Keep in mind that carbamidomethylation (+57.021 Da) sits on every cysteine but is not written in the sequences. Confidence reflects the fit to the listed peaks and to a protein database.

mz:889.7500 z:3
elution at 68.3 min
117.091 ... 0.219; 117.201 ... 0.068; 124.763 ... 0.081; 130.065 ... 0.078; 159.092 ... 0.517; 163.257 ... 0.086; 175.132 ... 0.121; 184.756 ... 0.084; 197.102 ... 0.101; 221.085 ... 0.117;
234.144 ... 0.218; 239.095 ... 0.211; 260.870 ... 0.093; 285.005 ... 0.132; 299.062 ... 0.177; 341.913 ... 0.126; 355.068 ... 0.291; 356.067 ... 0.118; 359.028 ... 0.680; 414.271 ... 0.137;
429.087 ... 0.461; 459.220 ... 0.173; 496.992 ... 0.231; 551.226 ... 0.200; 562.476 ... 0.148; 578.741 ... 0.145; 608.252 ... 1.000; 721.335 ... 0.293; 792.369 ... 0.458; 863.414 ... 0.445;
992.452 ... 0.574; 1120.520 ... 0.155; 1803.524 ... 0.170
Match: QYLAVWIEDQNWQEAALGSDDSK as its M+1 isotope [probable]
Modified residues: none; Molecular formula: C118H172N30O41; Intensity explained: 50%; Bonds covered: 8 of 22; Protein match: Signal transducer and activator of transcription 2 (STAT2, P52630); Organism: Homo sapiens; Measured neutral mass: 2666.228 Da (M+1 peak); Order taken from the database: Q1-W12, S19-D21, S22-K23
Annotation: 159.092 = Imm-W, 234.144 = y_2, 459.220 = b_4-17, 551.226 = y_5, 608.252 = y_6, 721.335 = y_7, 792.369 = y_8, 863.414 = y_9, 992.452 = y_10, 1120.520 = y_11

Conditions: Sample origin: Homo sapiens. The sample was digested using trypsin. Note that fragmentation was by HCD.